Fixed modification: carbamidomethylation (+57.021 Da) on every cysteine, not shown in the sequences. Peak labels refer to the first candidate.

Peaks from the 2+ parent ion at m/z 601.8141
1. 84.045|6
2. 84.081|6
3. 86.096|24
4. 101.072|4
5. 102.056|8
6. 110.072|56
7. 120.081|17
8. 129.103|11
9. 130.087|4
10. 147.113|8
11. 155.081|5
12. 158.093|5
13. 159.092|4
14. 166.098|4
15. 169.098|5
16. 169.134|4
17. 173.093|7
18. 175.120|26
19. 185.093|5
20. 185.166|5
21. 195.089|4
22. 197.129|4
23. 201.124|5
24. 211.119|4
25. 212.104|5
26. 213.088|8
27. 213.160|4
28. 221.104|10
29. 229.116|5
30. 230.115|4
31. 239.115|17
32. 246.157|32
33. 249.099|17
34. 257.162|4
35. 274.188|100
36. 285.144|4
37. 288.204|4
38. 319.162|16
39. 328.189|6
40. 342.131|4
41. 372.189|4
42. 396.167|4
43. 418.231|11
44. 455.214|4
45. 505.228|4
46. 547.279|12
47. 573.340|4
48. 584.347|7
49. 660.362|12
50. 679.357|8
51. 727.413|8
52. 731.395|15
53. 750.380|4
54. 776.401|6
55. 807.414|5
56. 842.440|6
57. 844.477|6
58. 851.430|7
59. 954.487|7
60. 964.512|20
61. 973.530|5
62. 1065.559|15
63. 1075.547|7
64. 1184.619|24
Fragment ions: 175.120: y1 +R | 246.157: y2 +A | 750.380: y6 | 851.430: y7 +T | 964.512: y8 +L | 1065.559: y9 +T | 239.115: b2 +HT | 842.440: b7 | 158.093: y1-NH3 | 221.104: b2-H2O | 211.119: a2 | 505.228: int LFED | 84.045: imm E-H2O | 86.096: imm L/I | 102.056: imm E | 110.072: imm H | 120.081: imm F
Best hit: HTLTLFEDAR
Estimated confidence: probable, 95%
PTMs: none
Elemental formula: C53H83N15O17
Theoretical neutral mass: 1201.6091 Da
Error: +3.7 ppm
Intensity explained: 39%
Bond coverage: 7 of 9
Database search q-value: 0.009
Source protein: Disulfide bond formation protein D (bdbD2, A0ABY3Z9U1)
Probable second peptide in the scan: QTELALEVGDK, charge 2, m/z 601.82; its peaks: 147.113: y1 | 230.115: b2 | 319.162: y3 | 418.231: y4 | 660.362: y6 | 731.395: y7 | 844.477: y8 | 973.530: y9

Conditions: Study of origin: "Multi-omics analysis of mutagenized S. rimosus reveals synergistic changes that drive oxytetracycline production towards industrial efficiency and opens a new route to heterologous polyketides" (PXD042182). This one is from Streptomyces rimosus subsp. rimosus. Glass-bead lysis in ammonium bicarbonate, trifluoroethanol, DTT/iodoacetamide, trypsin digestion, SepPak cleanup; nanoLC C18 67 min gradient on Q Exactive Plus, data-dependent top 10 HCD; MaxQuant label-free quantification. Sample details: material: cells. Peptides were produced with trypsin as the protease. Fragment peaks have been charge-reduced to 1+ wherever their charge could be determined.